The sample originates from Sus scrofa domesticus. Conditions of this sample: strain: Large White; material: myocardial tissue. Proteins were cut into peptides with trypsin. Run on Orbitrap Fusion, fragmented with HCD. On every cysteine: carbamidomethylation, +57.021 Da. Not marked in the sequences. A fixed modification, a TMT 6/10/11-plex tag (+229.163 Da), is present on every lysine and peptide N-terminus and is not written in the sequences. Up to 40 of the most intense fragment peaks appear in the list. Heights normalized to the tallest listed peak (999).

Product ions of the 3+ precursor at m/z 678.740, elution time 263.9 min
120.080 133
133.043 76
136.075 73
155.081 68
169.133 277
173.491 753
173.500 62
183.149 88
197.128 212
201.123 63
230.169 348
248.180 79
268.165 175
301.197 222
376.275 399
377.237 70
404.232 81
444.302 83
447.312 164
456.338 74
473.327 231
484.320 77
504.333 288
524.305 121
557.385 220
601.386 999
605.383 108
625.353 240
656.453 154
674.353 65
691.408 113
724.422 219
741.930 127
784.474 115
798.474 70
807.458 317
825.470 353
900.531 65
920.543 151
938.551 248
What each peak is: 376.275 = y(1) | 447.312 = y(2) | 504.333 = y(3) | 601.386 = y(4) | 301.197 = y(4)++ | 900.531 = y(7) | 377.237 = b(1) | 524.305 = b(2) | 625.353 = b(3) | 724.422 = b(4) | 825.470 = b(5) | 938.551 = b(6) | 807.458 = b(5)-H2O | 920.543 = b(6)-H2O | 155.081 = int(PG) | 169.133 = int(PV-CO) | 197.128 = int(PV) | 201.123 = int(TV) | 268.165 = int(PVA) | 120.080 = imm. F | 230.169 = tag ion
Interpretation: FFTVTLPVALDPGAK [near certain, 99%]
Modifications: only the fixed ones
Theoretical neutral mass: 2033.1967 Da
Explained intensity: 66%
Bond coverage: 11 of 14
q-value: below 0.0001
Precursor neutral mass: 2033.198 Da